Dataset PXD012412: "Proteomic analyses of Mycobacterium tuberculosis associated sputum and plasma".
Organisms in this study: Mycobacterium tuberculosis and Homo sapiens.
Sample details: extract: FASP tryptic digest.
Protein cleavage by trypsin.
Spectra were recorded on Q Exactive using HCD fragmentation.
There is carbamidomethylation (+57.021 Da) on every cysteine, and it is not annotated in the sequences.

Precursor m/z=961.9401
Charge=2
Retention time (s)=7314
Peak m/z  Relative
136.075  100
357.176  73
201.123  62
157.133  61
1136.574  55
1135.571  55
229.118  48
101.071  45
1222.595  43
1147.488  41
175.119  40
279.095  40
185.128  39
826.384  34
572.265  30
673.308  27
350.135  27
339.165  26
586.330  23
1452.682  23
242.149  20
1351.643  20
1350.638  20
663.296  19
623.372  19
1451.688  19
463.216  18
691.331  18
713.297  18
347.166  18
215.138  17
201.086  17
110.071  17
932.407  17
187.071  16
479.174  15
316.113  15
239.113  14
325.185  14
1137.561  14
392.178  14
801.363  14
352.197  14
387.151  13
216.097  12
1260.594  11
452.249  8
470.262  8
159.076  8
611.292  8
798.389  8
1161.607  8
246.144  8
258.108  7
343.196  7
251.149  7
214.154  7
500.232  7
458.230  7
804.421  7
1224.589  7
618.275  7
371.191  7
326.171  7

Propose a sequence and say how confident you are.
ALYDAELSQMQTHISDT [0.99]

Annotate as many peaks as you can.
572.265 y5; 673.308 y6; 801.363 y7; 932.407 y8; 1147.488 y10; 1260.594 y11; 185.128 b2; 463.216 b4; 663.296 b6; 1351.643 b12; 157.133 a2; 316.113 int. DAE; 350.135 int. YDA; 352.197 int. THI; 392.178 int. LYD; 479.174 int. YDAE; 101.071 imm. Q; 110.071 imm. H; 136.075 imm. Y

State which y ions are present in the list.
y5, y6, y7, y8, y10 and y11.

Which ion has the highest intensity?
Ion: imm. Y. m/z: 136.075. Corresponds to the immonium ion of tyrosine.

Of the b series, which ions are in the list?
b2, b4, b6 and b12.

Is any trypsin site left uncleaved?
No.